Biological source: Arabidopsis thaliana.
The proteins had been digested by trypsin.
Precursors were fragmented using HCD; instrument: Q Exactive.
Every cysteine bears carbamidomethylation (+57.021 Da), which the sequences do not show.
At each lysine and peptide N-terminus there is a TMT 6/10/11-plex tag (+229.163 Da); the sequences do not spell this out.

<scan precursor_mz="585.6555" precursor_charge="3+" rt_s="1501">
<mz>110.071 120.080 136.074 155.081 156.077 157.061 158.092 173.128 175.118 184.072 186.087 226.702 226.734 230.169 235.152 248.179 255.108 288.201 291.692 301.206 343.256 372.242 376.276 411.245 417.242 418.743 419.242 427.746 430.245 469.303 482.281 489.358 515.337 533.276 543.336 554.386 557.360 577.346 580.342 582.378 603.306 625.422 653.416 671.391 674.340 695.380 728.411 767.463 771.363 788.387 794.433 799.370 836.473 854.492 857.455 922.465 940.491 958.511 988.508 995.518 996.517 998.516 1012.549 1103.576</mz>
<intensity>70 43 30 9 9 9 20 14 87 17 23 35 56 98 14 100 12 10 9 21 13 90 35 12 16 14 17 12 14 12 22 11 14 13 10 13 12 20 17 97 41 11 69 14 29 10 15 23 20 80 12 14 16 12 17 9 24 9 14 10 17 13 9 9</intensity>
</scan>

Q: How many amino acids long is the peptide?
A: Residue count: 15.

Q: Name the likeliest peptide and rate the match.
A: AAPLANSLNAGELER [firm]

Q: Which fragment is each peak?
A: 158.092 = y1-17, 175.118 = y1, 230.169 = tag ion, 301.206 = b1, 372.242 = b2, 417.242 = y3, 554.386 = a4, 582.378 = b4, 603.306 = y5, 625.422 = a5, 653.416 = b5, 674.340 = y6, 767.463 = b6, 771.363 = y7-17, 788.387 = y7, 836.473 = b7-18, 854.492 = b7, 988.508 = y9